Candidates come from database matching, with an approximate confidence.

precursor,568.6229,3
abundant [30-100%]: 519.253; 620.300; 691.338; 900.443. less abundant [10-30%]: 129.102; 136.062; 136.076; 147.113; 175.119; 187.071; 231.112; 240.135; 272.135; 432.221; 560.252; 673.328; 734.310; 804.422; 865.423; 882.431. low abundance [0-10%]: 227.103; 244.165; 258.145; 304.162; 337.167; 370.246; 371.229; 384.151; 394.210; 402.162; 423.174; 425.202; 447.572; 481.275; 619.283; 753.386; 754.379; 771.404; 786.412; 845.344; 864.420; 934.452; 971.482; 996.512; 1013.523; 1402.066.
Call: EKIQGSAGEIATSQER, 0.99
Modifications: none; Formula: C69H118N22O28; Calculated monoisotopic mass: 1702.8486 Da; Share of listed intensity explained: 69%; Backbone bonds with an ion: 10 of 15; From protein: NFX1-type zinc finger-containing protein 1 (ZNFX1, Q9P2E3); Species: Homo sapiens; Observed mass: 1702.847 Da; Order taken from the database: E1-K2, Q4-G8
Peak annotations: 175.12: y1; 187.07: internal GE; 240.14: b2-18; 258.15: b2; 304.16: y2; 337.17: y6-18^2; 370.25: internal KIQ; 371.23: b3; 432.22: y3; 481.28: b4-18; 519.25: y4; 620.30: y5; 673.33: y6-18; 691.34: y6; 753.39: b8-18; 754.38: b8-17; 771.40: b8; 786.41: y7-18; 804.42: y7; 882.43: b9-18; 900.44: b9; 1013.52: b10

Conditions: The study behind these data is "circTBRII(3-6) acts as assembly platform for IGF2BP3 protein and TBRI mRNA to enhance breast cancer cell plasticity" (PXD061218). The analysed material came from Homo sapiens. Sample conditions: strain: MDA-MB-231; material: cell lysate; extract: RNA pull-down with biotinylated antisense probe, on-bead tryptic digest. Proteolytic enzyme: trypsin. Fragment spectra were generated by HCD and measured on Orbitrap Exploris 480.